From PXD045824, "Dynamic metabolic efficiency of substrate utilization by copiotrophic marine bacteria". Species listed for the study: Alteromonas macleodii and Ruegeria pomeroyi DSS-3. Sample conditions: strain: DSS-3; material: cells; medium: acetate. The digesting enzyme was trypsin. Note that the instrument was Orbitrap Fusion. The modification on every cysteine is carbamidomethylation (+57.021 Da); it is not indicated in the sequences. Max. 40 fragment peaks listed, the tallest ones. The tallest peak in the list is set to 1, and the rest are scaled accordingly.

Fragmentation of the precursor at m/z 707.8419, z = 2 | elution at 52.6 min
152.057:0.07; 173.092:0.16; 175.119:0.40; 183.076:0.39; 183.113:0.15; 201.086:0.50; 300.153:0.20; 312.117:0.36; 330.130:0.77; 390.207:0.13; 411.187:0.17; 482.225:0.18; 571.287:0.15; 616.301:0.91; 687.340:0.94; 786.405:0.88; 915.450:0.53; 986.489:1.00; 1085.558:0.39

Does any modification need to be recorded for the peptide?
None.

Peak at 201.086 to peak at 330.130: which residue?
The step is 129.044; glutamate (E) has residue mass 129.043 and matches it.

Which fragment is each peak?
- 173.092: a2
- 175.119: y1
- 183.076: b2-H2O
- 201.086: b2
- 300.153: int(AEV)
- 312.117: b3-H2O
- 330.130: b3
- 390.207: y4
- 411.187: b4-H2O
- 482.225: b5-H2O
- 616.301: y6
- 687.340: y7
- 786.405: y8
- 915.450: y9
- 986.489: y10
- 1085.558: y11

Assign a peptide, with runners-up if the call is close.
EAEVAEVAPESGAR [high, 99%]

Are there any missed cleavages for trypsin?
Zero.

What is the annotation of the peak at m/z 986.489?
Ion: y10. m/z: 986.489. Corresponds to the last 10 residues (AEVAPESGAR), charge 1+.